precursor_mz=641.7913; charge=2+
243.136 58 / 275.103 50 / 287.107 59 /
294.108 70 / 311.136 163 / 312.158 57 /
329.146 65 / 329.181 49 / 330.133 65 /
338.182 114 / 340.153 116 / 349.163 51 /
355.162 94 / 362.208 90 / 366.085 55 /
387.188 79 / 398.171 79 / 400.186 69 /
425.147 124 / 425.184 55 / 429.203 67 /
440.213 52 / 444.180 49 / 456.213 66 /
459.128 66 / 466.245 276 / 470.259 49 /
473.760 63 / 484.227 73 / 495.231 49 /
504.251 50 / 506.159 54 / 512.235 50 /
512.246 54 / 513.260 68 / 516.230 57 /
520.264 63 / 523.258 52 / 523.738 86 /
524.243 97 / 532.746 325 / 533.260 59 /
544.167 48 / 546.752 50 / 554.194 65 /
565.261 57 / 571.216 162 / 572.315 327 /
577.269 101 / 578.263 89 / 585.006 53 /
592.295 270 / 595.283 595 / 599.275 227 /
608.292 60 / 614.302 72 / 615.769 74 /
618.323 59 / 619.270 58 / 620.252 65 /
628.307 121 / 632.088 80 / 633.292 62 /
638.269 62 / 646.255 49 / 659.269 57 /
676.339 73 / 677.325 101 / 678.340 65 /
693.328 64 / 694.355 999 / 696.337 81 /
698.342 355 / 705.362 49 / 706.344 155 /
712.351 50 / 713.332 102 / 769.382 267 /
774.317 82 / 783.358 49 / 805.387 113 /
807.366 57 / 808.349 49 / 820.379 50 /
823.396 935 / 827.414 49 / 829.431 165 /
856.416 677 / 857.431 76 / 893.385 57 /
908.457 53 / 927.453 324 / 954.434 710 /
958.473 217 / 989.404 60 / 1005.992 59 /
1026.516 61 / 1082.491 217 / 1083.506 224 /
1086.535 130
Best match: EAQMEVEQYR [confident, 99%]
Mods: none
Monoisotopic mass: 1281.5660 Da
Precursor mass error: +1.6 ppm
Matched intensity: 39%
Bond coverage: 8 of 9
Species: Homo sapiens
Termini: one end was not made by the enzyme
Peak assignments:
311.136: b3-H2O
329.146: b3
338.182: y2
466.245: y3
532.746: y8-H2O++
571.216: b5-H2O
577.269: y9++
578.263: y4-NH3
595.283: y4
676.339: y5-H2O
677.325: y5-NH3
694.355: y5
805.387: y6-H2O
823.396: y6
954.434: y7
1082.491: y8

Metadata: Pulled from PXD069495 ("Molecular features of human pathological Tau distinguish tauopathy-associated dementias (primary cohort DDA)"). Organism(s): Homo sapiens. Digestion enzyme: trypsin. What were the spectra measured on? timsTOF Pro.